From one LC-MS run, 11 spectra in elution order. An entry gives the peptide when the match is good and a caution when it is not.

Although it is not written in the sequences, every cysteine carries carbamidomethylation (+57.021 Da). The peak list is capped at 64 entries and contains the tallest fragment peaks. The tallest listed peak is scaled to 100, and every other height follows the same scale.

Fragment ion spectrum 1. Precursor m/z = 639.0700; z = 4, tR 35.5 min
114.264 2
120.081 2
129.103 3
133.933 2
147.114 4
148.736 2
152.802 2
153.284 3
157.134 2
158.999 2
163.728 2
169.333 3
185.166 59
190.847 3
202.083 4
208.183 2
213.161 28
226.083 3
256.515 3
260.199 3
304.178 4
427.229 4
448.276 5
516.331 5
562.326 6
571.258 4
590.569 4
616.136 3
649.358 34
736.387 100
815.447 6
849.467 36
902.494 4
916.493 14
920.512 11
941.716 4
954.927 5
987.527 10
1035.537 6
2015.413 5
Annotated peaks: 147.114 y1; 260.199 y2; 448.276 y4; 562.326 y5; 649.358 y6; 736.387 y7; 849.467 y8; 920.512 y9; 1035.537 y10; 213.161 b2; 516.331 b4; 815.447 b7; 916.493 b8; 987.527 b9; 129.103 y1-H2O; 902.494 y9-H2O; 185.166 a2; 202.083 int NS; 304.178 int FR; 120.081 Imm-F
Candidate: VLFRPSDTANSSNQDALSSNTSLK with an M+1 precursor
Certainty: very low, 30%
Next best: VLFRPSDTANSSN[+0.9840]QDALSSNTSLK, very low, 25%; VLFRPSDTAN[+0.9840]SSNQDALSSNTSLK, very low, 20%; VLFRPSDTANSSNQ[+0.9840]DALSSNTSLK, very low, 15%

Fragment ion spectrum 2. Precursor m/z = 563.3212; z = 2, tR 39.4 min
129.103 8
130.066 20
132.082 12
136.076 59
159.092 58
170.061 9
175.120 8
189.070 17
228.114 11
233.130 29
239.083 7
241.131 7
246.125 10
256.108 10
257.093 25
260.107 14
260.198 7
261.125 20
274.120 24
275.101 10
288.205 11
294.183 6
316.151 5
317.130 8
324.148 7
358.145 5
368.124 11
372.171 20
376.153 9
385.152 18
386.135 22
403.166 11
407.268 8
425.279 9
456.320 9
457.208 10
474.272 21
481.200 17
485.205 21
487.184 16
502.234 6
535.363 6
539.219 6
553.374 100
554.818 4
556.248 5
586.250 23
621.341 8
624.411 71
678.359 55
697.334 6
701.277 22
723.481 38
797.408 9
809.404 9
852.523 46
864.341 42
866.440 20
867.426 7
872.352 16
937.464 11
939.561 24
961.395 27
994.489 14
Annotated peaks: 260.198 y2; 456.320 y4; 553.374 y5; 624.411 y6; 723.481 y7; 852.523 y8; 939.561 y9; 274.120 b2; 403.166 b3; 502.234 b4; 866.440 b8; 129.103 y1-H2O; 256.108 b2-H2O; 385.152 b3-H2O; 386.135 b3-NH3; 485.205 b4-NH3; 556.248 b5-NH3; 246.125 a2; 294.183 int PPV; 316.151 int SQ[+0.9840]V; 407.268 int PPVL; 159.092 Imm-W
Candidate: WSQ[+0.9840]VAPPVLK
Certainty: high, 99%
Monoisotopic mass: 1124.6230 Da; Matched intensity: 45%

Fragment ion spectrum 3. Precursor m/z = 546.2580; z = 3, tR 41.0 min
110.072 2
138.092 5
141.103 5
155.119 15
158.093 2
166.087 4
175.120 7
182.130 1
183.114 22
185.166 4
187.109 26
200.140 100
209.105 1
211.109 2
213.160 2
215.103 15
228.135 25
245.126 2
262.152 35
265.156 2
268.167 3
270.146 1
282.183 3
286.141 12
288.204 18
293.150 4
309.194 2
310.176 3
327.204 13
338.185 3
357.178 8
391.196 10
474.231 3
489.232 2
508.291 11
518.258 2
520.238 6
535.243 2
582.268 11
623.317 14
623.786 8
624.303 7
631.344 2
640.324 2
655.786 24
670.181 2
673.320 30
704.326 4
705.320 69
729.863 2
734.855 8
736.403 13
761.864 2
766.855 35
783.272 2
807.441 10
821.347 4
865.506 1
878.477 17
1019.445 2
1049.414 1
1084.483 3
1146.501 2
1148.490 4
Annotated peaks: 175.120 y1; 262.152 y2; 391.196 y3; 520.238 y4; 821.347 y6; 489.232 y7^2+; 582.268 y8^2+; 655.786 y9^2+; 705.320 y10^2+; 761.864 y11^2+; 228.135 b2; 327.204 b3; 623.786 b9^2+; 158.093 y1-NH3; 245.126 y2-NH3; 1146.501 y8-NH3; 673.320 y10-CH4SO^2+; 729.863 y11-CH4SO^2+; 211.109 b2-NH3; 309.194 b3-H2O; 310.176 b3-NH3; 200.140 a2; 185.166 int LV-CO; 213.160 int LV
Candidate: NLVM[+15.9949]WRDWEESR
Certainty: high, 99%
Monoisotopic mass: 1635.7464 Da; Matched intensity: 56%

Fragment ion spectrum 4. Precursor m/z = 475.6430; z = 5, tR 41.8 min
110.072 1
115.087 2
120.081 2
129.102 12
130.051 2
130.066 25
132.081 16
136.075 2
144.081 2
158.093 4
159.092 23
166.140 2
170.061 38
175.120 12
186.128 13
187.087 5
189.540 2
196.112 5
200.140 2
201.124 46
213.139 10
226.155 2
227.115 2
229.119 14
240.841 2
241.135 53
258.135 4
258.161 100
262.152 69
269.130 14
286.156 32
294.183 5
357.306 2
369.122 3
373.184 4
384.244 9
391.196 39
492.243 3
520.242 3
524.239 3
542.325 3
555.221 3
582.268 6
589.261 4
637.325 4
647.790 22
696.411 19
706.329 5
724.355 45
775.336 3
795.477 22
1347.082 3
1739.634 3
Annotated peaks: 175.120 y1; 262.152 y2; 391.196 y3; 520.242 y4; 582.268 y8^2+; 647.790 y9^2+; 286.156 b2; 158.093 y1-NH3; 373.184 y3-H2O; 258.161 a2; 226.155 int PK; 589.261 int MWRD; 696.411 int PKDKNL; 159.092 Imm-W
Candidate: WVPKDKNLVMWRDWEESR
Certainty: fairly high, 90%
Monoisotopic mass: 2373.1688 Da; Matched intensity: 46%

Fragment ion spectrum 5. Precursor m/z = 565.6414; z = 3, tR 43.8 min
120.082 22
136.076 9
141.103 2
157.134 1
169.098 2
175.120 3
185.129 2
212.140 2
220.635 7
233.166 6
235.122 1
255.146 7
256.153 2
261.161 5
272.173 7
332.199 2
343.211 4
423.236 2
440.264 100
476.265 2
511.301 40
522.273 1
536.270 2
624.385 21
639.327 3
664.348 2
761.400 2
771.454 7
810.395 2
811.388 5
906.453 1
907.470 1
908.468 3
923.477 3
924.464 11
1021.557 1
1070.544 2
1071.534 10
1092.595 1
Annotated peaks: 175.120 y1; 272.173 y2; 343.211 y3; 440.264 y4; 220.635 y4^2+; 511.301 y5; 256.153 y5^2+; 624.385 y6; 771.454 y7; 639.327 b6; 924.464 b9; 1071.534 b10; 536.270 b10^2+; 255.146 y2-NH3; 423.236 y4-NH3; 906.453 b9-H2O; 141.103 int AP-CO; 157.134 int LA-CO; 169.098 int AP; 185.129 int LA; 233.166 int LF-CO; 235.122 int PH; 261.161 int LF; 332.199 int FLA; 476.265 int PHAAV; 120.082 Imm-F; 136.076 Imm-Y
Candidate: YPHAAVN[+0.9840]GLFLAPAPR
Certainty: high, 99%
Monoisotopic mass: 1693.8940 Da; Matched intensity: 91%

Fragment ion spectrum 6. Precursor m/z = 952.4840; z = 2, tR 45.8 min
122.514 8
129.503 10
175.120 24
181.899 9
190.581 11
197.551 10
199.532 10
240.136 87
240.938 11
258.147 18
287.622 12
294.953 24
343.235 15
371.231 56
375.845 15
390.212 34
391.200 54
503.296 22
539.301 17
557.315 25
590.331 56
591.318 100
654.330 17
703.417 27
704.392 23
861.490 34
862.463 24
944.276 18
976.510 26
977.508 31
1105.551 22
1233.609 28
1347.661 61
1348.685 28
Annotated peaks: 175.120 y1; 390.212 y3; 503.296 y4; 590.331 y5; 703.417 y6; 861.490 y8; 976.510 y9; 1105.551 y10; 1233.609 y11; 1347.661 y12; 258.147 b3; 371.231 b4; 557.315 b5; 240.136 b3-H2O; 539.301 b5-H2O; 654.330 b6-NH3; 343.235 a4; 977.508 y9 iso1
Candidate: GSLLWNQQ[+0.9840]DGTLSLSQR
Certainty: fairly high, 95%
Monoisotopic mass: 1902.9436 Da; Matched intensity: 62%

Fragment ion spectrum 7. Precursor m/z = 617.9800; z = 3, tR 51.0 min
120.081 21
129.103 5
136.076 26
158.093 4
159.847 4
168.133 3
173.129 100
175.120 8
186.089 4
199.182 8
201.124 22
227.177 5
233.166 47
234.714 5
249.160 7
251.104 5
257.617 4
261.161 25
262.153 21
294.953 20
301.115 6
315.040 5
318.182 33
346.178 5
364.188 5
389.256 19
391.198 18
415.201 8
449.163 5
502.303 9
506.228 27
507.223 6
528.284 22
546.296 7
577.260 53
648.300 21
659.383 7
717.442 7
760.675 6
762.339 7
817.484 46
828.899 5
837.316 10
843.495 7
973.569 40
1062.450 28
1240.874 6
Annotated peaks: 175.120 y1; 262.153 y2; 391.198 y3; 506.228 y4; 577.260 y5; 648.300 y6; 762.339 y7; 1062.450 y10; 201.124 b2; 364.188 b3; 158.093 y1-NH3; 346.178 b3-H2O; 546.296 b5-H2O; 659.383 b6-H2O; 173.129 a2; 186.089 int GQ; 199.182 int LI-CO; 227.177 int LI; 251.104 int YS; 301.115 int GQD; 136.076 Imm-Y
Candidate: SIYSLILGQDNAADQ[+0.9840]SR
Certainty: fairly high, 90%
Monoisotopic mass: 1850.9010 Da; Matched intensity: 51%

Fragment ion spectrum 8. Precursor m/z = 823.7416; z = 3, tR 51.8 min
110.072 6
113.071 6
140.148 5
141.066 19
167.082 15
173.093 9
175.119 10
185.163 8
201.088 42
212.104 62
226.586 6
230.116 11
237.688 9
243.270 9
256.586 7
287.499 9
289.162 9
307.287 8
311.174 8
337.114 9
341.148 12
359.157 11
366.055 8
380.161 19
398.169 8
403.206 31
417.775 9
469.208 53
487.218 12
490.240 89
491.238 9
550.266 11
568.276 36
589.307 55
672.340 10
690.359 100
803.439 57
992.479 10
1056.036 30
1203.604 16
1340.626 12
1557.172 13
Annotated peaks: 175.119 y1; 289.162 y3; 403.206 y4; 490.240 y5; 589.307 y6; 690.359 y7; 803.439 y8; 1203.604 y12; 1056.036 y21^2+; 230.116 b3; 359.157 b4; 487.218 b6; 672.340 y7-H2O; 141.066 b2-H2O; 212.104 b3-H2O; 341.148 b4-H2O; 398.169 b5-H2O; 469.208 b6-H2O; 568.276 b7-H2O; 173.093 int TA; 201.088 int AE; 110.072 Imm-H
Candidate: GTAEGAVDAMLLHGQ[+0.9840]DVITVSNGGR
Certainty: fairly high, 90%
Monoisotopic mass: 2468.1966 Da; Matched intensity: 78%

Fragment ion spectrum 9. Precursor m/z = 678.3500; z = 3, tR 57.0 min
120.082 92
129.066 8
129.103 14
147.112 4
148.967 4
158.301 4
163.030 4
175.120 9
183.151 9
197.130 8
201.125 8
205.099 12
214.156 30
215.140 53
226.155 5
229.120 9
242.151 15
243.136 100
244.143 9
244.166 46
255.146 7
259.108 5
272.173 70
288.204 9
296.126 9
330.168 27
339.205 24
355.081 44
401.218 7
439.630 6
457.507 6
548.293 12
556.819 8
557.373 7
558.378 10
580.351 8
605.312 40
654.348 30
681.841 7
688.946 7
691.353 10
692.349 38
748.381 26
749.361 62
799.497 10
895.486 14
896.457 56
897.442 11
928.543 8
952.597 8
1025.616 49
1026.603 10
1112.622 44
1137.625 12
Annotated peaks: 175.120 y1; 272.173 y2; 401.218 y3; 548.293 y4; 605.312 y5; 692.349 y6; 749.361 y7; 896.457 y16^2+; 242.151 b2; 339.205 b3; 580.351 b5; 895.486 b8; 1137.625 b10; 255.146 y2-NH3; 214.156 a2; 201.125 int SL; 205.099 int FG; 215.140 int LE-CO; 229.120 int LD; 243.136 int LE; 654.348 int PLQSLD; 120.082 Imm-F
Candidate: QIPLQSLDLEFGSGFQ[+0.9840]PR
Certainty: high, 99%
Monoisotopic mass: 2032.0266 Da; Matched intensity: 62%

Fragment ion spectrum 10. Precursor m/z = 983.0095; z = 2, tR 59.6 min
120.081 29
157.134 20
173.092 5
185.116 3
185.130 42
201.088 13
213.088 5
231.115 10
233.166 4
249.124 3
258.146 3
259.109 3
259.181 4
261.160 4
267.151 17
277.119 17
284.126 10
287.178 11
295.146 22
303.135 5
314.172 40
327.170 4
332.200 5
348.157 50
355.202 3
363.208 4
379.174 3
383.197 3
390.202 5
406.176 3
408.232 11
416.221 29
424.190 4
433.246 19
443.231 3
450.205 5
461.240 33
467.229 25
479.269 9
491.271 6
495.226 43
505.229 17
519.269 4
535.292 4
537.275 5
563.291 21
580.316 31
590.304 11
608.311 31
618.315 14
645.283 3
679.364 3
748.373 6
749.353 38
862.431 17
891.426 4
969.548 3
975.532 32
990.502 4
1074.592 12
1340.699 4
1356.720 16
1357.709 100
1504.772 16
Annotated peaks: 390.202 y3; 505.229 y4; 618.315 y5; 749.353 y6; 862.431 y7; 975.532 y8; 1074.592 y9; 1357.709 y12; 679.364 y12^2+; 1504.772 y13; 185.130 b2; 314.172 b3; 461.240 b4; 608.311 b5; 891.426 b8; 990.502 b9; 258.146 y2-H2O; 479.269 y8-H2O^2+; 1340.699 y12-NH3; 443.231 b4-H2O; 590.304 b5-H2O; 157.134 a2; 433.246 a4; 580.316 a5; 173.092 int AE-CO; 201.088 int AE; 213.088 int PD; 249.124 int EF-CO; 259.109 int EF-H2O; 267.151 int FF-CO; 277.119 int EF; 284.126 int PDA; 295.146 int FF; 348.157 int AEF; 383.197 int PDAV; 406.176 int EFF-H2O; 424.190 int EFF; 495.226 int AEFF; 120.081 Imm-F
Candidate: IAEFFPDAVLIMLDNQ[+0.9840]K
Certainty: medium, 70%
Next best: IAEFFPDAVLIMLDN[+0.9840]QK, very low, 30%

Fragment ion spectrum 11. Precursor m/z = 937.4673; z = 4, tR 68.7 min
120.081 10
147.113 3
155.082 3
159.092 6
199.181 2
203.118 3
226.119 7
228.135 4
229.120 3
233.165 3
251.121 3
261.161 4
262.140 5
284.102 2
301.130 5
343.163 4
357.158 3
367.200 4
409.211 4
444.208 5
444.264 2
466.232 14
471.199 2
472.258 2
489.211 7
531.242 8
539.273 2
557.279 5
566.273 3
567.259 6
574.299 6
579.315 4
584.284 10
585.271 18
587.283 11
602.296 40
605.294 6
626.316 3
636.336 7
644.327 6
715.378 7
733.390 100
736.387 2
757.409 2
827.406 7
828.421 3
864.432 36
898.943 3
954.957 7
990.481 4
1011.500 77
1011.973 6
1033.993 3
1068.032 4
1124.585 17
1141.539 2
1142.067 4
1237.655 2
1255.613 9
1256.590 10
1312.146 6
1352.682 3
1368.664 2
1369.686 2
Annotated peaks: 147.113 y1; 262.140 y2; 409.211 y3; 466.232 y4; 579.315 y5; 636.336 y6; 733.390 y7; 367.200 y7^2+; 864.432 y8; 1011.500 y9; 1124.585 y10; 1237.655 y11; 1352.682 y12; 489.211 b4; 602.296 b5; 827.406 b7; 990.481 b18^2+; 1033.993 b19^2+; 1141.539 b22^2+; 1312.146 b25^2+; 715.378 y7-H2O; 357.158 b3-H2O; 471.199 b4-H2O; 584.284 b5-H2O; 585.271 b5-NH3; 574.299 a5; 155.082 int PG; 226.119 int PQ; 228.135 int NI; 229.120 int LD; 233.165 int IF-CO; 261.161 int IF; 301.130 int WN; 343.163 int GGLD; 472.258 int PGLGF; 587.283 int PGLGFD; 120.081 Imm-F; 159.092 Imm-W
Candidate: TSWNIPQPGEGDVREEALSTGGLDLIFMPGLGFDK
Certainty: high, 98%
Monoisotopic mass: 3745.8298 Da; Matched intensity: 80%

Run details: Organism of origin: Homo sapiens. Peptides were generated by digestion with trypsin. Ions fragmented via HCD.